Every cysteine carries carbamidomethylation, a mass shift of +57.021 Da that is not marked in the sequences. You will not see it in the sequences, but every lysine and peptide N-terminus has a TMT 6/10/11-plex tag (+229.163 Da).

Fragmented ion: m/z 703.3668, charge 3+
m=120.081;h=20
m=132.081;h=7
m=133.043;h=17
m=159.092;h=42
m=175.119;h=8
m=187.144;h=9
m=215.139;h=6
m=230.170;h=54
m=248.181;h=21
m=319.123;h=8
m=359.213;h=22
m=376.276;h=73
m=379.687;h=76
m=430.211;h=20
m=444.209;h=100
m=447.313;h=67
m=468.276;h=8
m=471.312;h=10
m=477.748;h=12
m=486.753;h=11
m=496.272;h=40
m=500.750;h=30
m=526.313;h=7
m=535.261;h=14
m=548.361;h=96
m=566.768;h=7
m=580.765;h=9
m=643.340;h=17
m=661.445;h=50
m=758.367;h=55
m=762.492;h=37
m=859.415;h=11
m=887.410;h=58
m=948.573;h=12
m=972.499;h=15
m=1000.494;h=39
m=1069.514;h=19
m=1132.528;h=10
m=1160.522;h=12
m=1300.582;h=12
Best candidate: EHFDELCWTLTAK
Chance of being right: 0.99
Monoisotopic mass: 2107.0814 Da
Share of listed intensity explained: 86%
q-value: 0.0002
Protein: Differentially expressed in FDCP 6 homolog (DEF6, Q9H4E7)
Neutral mass: 2107.079 Da
Assignments: 120.081 -> immonium F, 133.043 -> immonium C(cam), 159.092 -> immonium W, 187.144 -> TL-CO internal, 215.139 -> TL internal, 230.170 -> whole tag, 359.213 -> b1, 376.276 -> y1, 379.687 -> b4++, 444.209 -> b5++, 447.313 -> y2, 468.276 -> a2, 496.272 -> b2, 500.750 -> b6++, 548.361 -> y3, 580.765 -> b7++, 643.340 -> b3, 661.445 -> y4, 758.367 -> b4, 762.492 -> y5, 859.415 -> a5, 887.410 -> b5, 948.573 -> y6, 972.499 -> a6, 1000.494 -> b6, 1132.528 -> a7, 1160.522 -> b7

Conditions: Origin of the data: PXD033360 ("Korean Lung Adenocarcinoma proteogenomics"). The sample comes from Homo sapiens. Sample details: material: lung tissue; clinical group: never-smoker lung adenocarcinoma without EGFR or ALK alteration; extract: tryptic peptides, high-pH reversed-phase fraction, global proteome; fraction: 17. The peptides result from digestion with trypsin. Mass spectrometer Q Exactive, fragmentation HCD.